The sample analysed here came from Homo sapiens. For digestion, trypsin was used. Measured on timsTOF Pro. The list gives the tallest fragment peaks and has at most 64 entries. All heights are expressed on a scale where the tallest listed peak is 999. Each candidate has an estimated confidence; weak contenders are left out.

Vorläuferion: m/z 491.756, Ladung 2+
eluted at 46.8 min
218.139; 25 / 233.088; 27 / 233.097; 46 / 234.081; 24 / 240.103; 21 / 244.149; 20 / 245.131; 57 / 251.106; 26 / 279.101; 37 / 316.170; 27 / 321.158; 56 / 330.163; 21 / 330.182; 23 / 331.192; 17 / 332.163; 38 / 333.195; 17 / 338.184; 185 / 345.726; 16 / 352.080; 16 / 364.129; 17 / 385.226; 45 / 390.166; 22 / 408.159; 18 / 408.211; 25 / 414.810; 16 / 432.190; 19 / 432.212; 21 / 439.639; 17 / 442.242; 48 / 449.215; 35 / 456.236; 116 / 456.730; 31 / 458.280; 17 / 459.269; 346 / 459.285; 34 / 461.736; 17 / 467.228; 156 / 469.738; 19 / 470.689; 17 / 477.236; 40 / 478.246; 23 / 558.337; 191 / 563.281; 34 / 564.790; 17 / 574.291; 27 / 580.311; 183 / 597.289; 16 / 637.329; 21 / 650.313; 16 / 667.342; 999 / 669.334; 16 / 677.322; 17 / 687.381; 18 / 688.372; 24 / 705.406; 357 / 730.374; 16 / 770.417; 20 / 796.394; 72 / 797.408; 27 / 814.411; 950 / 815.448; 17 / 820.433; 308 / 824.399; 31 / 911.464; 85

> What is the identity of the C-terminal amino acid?
R, that is, arginine.

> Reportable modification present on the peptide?
No modifications to list.

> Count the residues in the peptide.
The peptide has 8 residues.

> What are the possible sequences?
APFSLEYR
Conf.: very strong, 99%

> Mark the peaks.
338.18 → y2
467.23 → y3
580.31 → y4
667.34 → y5
814.41 → y6
911.46 → y7
456.24 → y7^2
316.17 → b3
321.16 → y2-NH3
449.22 → y3-H2O
563.28 → y4-NH3
650.31 → y5-NH3
796.39 → y6-H2O
245.13 → internal PF
332.16 → internal PFS
477.24 → internal FSLE
574.29 → internal PFSLE

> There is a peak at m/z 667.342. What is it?
The peak at m/z 667.342 belongs to y5, i.e. the last 5 residues (SLEYR), charge 1+.

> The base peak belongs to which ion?
At m/z 667.342 the ion is y5, which denotes the last 5 residues (SLEYR), charge 1+.

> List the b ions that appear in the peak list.
b3.